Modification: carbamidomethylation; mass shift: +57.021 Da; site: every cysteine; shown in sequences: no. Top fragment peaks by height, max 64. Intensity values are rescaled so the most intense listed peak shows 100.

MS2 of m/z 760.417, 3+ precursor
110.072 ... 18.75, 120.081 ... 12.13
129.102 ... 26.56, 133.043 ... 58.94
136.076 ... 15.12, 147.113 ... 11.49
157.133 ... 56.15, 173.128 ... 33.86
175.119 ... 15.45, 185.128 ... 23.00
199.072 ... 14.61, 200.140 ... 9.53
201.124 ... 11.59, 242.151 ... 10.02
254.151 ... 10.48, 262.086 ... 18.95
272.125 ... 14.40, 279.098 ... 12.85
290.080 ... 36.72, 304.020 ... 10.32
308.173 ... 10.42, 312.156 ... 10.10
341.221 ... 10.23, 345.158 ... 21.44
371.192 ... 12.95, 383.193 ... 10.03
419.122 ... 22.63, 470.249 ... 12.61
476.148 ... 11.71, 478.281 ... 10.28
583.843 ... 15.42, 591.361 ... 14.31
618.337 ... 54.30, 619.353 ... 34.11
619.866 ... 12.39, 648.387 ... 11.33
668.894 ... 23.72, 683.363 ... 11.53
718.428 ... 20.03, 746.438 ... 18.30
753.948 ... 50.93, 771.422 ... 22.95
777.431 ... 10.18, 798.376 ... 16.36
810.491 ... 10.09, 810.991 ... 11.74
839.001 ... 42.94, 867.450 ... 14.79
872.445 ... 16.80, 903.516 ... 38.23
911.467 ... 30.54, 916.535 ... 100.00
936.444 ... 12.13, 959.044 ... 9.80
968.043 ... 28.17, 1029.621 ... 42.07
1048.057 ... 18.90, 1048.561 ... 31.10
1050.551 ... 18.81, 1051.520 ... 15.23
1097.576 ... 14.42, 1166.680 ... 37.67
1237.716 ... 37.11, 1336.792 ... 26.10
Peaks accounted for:
mz,ion
175.119,y1
618.337,y5
916.535,y8
1029.621,y9
1166.680,y10
583.843,y10++
1237.716,y11
1336.792,y12
668.894,y12++
718.428,y13++
753.948,y14++
810.491,y15++
839.001,y16++
903.516,y17++
968.043,y18++
1048.057,y19++
185.128,b2
345.158,b3
959.044,y18-H2O++
157.133,a2
242.151,internal GIA
262.086,internal CE-CO
290.080,internal CE
308.173,internal VAH
341.221,internal GIAV
371.192,internal EGIA
419.122,internal CEE
476.148,internal CEEG
110.072,Imm-H
120.081,Imm-F
133.043,Imm-C(cam)
810.991,y15++ M+1
1048.561,y19++ M+1
Peptide matches:
- ALCEEGIAVVAHIGLKPQFAR | 0.99
PTMs: only the fixed ones; Calculated mass: 2278.2256 Da; Matched intensity: 66%; Bond coverage: 14 of 20; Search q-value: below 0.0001; Residues the ladder does not order: A1-L2, G14-K16, P17-A20

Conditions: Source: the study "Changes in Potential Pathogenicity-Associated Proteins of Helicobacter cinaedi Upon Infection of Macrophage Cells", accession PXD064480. The sample derives from Helicobacter cinaedi CCUG 18818 = ATCC BAA-847. Experimental condition: strain: ATCC BAA-847. Digest: trypsin. What were the spectra measured on? Q Exactive HF.